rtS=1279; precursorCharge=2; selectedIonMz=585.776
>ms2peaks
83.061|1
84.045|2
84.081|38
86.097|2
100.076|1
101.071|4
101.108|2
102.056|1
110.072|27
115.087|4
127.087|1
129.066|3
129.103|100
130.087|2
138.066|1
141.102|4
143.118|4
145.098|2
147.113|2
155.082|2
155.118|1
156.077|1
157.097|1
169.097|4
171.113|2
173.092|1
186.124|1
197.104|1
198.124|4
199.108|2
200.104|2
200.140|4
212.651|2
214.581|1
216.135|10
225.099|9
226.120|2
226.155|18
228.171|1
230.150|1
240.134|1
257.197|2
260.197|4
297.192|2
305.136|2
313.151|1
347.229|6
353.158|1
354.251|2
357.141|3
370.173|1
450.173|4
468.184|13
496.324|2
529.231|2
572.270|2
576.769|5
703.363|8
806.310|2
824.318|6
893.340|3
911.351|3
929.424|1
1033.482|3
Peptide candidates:
  HSQDPSGDSKL (99%)
Modified residues: none | Elemental formula: C47H75N15O20 | Calculated monoisotopic mass: 1169.5313 Da | Source protein: Transcriptional regulator Kaiso (ZBTB33, Q86T24) | Location: 573-583 | Species: Homo sapiens | Measured neutral mass: 1169.537 Da | Residues whose order the peaks leave open: P5-D8, K10-L11
Fragment ions:
m/z 260.197: y2
m/z 347.229: y3
m/z 703.363: y7
m/z 1033.482: y10
m/z 225.099: b2
m/z 353.158: b3
m/z 468.184: b4
m/z 824.318: b8
m/z 911.351: b9
m/z 929.424: y9-17
m/z 450.173: b4-18
m/z 806.310: b8-18
m/z 893.340: b9-18
m/z 197.104: a2
m/z 576.769: precursor-18(2+)
m/z 357.141: int DPSG
m/z 572.270: int PSGDSK
m/z 84.045: imm(Q-17)
m/z 84.081: imm(K-17)
m/z 86.097: imm(L/I)
m/z 101.071: imm(Q)
m/z 101.108: imm(K)
m/z 110.072: imm(H)

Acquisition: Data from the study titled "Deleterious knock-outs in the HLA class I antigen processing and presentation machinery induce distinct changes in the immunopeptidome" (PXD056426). The sample under study is from Homo sapiens. The samples were not digested with a protease. The fragmentation method was HCD, and the measurements were made on Q Exactive HF.